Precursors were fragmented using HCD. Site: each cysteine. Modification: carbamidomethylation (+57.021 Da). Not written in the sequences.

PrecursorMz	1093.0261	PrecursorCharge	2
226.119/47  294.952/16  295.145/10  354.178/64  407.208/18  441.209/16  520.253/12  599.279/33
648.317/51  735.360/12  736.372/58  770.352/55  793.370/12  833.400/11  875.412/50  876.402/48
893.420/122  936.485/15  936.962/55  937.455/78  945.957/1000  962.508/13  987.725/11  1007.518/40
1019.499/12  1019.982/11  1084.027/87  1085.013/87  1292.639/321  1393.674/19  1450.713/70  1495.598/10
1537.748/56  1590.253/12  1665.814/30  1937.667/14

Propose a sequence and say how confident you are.
  FFPQQSGTPGMASLSLETMR: almost certain, 99%

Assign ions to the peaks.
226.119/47 [int PQ]  294.952/16 [?]  295.145/10 [b(2)]  354.178/64 [int PQQ]  407.208/18 [y(3)]  441.209/16 [int PQQS]  520.253/12 [b(4)]  599.279/33 [int PQQSGT]
648.317/51 [b(5)]  735.360/12 [b(6)]  736.372/58 [y(6)]  770.352/55 [?]  793.370/12 [?]  833.400/11 [y(16)^2]  875.412/50 [b(8)-H2O]  876.402/48 [b(8)-NH3]
893.420/122 [b(8)]  936.485/15 [y(8)]  936.962/55 [y(18)-H2O^2]  937.455/78 [y(18)-NH3^2]  945.957/1000 [y(18)^2]  962.508/13 [?]  987.725/11 [?]  1007.518/40 [y(9)]
1019.499/12 [y(19)^2]  1019.982/11 [?]  1084.027/87 [precursor-H2O^2]  1085.013/87 [?]  1292.639/321 [y(12)]  1393.674/19 [y(13)]  1450.713/70 [y(14)]  1495.598/10 [?]
1537.748/56 [y(15)]  1590.253/12 [?]  1665.814/30 [y(16)]  1937.667/14 [?]

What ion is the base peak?
m/z 945.957 represents y(18)^2, namely the last 18 residues (PQQSGTPGMASLSLETMR), charge 2+.